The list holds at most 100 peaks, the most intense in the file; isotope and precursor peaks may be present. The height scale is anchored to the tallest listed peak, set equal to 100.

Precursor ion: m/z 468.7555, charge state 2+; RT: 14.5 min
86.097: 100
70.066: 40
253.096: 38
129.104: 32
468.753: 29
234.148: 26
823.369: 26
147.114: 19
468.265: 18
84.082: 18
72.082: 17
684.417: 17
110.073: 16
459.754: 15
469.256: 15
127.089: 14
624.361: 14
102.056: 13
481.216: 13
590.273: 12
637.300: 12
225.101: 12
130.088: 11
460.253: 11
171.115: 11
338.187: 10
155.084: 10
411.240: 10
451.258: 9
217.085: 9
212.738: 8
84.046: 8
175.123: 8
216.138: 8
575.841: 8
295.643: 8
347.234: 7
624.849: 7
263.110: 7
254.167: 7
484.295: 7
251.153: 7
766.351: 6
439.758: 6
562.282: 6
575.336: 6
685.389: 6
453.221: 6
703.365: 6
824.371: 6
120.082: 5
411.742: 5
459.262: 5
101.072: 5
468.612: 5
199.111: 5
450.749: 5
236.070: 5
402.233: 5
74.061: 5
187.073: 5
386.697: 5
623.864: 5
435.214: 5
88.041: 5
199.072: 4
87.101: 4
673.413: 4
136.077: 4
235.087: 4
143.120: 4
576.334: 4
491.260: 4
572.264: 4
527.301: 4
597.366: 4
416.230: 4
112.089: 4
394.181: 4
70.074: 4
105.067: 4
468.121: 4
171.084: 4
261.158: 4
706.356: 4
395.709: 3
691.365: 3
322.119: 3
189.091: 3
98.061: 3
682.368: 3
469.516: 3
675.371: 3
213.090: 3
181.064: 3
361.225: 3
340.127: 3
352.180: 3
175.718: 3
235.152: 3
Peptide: DHSLHLSK (99%)
Elemental formula: C40H65N13O13
Share of listed intensity explained: 52%
Cleavages seen: 7 of 7
Protein's organism: Homo sapiens
Measured neutral mass: 935.496 Da
Residues whose order the peaks leave open: none
Annotation: 84.082 -> imm. K-NH3 | 86.097 -> imm. L/I | 87.101 -> imm. L/I 13C | 88.041 -> a1+ | 110.073 -> imm. H | 129.104 -> y1-H2O+ | 130.088 -> y1-NH3+ | 147.114 -> y1+ | 216.138 -> y2-H2O+ | 225.101 -> a2+ | 234.148 -> y2+ | 235.087 -> b2-H2O+ | 235.152 -> y2+ 13C | 253.096 -> b2+ | 295.643 -> b5++ | 322.119 -> b3-H2O+ | 338.187 -> internal HSL | 340.127 -> b3+ | 347.234 -> y3+ | 352.180 -> b6++ | 386.697 -> b7-H2O++ | 402.233 -> y7-H2O++ | 411.240 -> y7++ | 411.742 -> y7++ 13C | 453.221 -> b4+ | 459.754 -> precursor-H2O++ | 460.253 -> precursor-H2O++ 13C | 468.753 -> precursor++ | 469.256 -> precursor++ 13C | 484.295 -> y4+ | 562.282 -> a5+ | 572.264 -> b5-H2O+ | 590.273 -> b5+ | 597.366 -> y5+ | 675.371 -> a6+ | 684.417 -> y6+ | 703.365 -> b6+

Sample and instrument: organism=Homo sapiens. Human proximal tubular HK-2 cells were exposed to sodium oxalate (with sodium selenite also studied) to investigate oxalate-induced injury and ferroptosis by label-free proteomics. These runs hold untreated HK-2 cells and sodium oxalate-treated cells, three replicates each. Recorded for this sample: strain: HK-2; material: cells; treatment: sodium oxalate. Protease used: trypsin. The mass spectrometer used was Q Exactive, with HCD as the fragmentation method.